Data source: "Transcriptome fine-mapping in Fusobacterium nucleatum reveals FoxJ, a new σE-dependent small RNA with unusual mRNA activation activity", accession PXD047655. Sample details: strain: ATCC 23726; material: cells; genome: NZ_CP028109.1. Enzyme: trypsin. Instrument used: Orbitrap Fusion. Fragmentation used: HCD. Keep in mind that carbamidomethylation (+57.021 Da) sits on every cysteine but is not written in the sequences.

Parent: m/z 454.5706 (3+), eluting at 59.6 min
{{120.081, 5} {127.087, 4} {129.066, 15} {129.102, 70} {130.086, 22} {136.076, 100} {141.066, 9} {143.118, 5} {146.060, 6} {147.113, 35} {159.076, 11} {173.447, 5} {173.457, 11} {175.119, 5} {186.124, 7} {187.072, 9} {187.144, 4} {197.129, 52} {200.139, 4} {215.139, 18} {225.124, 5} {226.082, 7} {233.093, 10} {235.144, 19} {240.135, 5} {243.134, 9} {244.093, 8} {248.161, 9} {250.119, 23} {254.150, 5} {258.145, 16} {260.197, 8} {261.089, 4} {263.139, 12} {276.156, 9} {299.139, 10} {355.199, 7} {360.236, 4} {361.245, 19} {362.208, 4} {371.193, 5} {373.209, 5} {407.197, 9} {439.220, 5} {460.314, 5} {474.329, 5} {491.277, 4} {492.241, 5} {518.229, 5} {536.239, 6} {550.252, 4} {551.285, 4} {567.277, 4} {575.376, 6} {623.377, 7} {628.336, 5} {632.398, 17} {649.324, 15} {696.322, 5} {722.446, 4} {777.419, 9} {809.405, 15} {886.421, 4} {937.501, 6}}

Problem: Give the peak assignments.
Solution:
129.102: y1-H2O
130.086: y1-NH3
147.113: y1
215.139: a2
225.124: b2-H2O
243.134: b2
258.145: y2-H2O
276.156: y2
407.197: y3
518.229: y4-H2O
536.239: y4
551.285: y9-H2O 2+
567.277: b5-H2O
649.324: y5
777.419: y6
937.501: b8-H2O

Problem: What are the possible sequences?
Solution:
1. EIENVKLEMEK: almost certain
Apparently also in the isolation window: GEVYVLTK [z=2] - b2 187.072, y2 248.161, y3 361.245, y4 460.314, y5 623.377, y6 722.446